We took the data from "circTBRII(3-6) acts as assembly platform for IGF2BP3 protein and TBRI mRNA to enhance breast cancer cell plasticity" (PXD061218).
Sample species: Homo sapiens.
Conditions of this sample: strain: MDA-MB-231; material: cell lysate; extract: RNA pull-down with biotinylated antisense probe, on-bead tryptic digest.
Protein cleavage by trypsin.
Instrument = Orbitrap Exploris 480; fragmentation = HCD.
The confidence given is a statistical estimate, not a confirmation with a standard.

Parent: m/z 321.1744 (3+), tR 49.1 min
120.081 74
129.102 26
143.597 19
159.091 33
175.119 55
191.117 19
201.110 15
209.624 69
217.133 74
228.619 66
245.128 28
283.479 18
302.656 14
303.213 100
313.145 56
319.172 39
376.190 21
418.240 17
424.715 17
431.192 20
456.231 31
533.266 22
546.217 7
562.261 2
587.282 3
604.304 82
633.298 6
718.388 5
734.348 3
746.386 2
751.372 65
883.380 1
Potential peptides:
1) LPFADDKR (confidence 99%)
Formula: C43H68N12O13
Calculated monoisotopic mass: 960.5029 Da
Precursor mass error: -1.6 ppm
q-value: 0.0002
From protein: X-ray repair cross-complementing protein 6 (XRCC6, P12956)
Organism: Homo sapiens
Peptide ends: one end was not made by the enzyme
Order not shown by the fragments: none
Assigned peaks: 120.08 Imm-F; 143.60 y(2)-NH3²⁺; 175.12 y(1); 201.11 y(3)-NH3²⁺; 209.62 y(3)²⁺; 217.13 int(PF-CO); 245.13 int(PF); 283.48 y(7)³⁺; 302.66 y(5)²⁺; 303.21 y(2); 376.19 y(6)²⁺; 418.24 y(3); 424.72 y(7)²⁺; 431.19 int(PFAD); 533.27 y(4); 546.22 int(PFADD); 587.28 y(5)-NH3; 604.30 y(5); 734.35 y(6)-NH3; 751.37 y(6)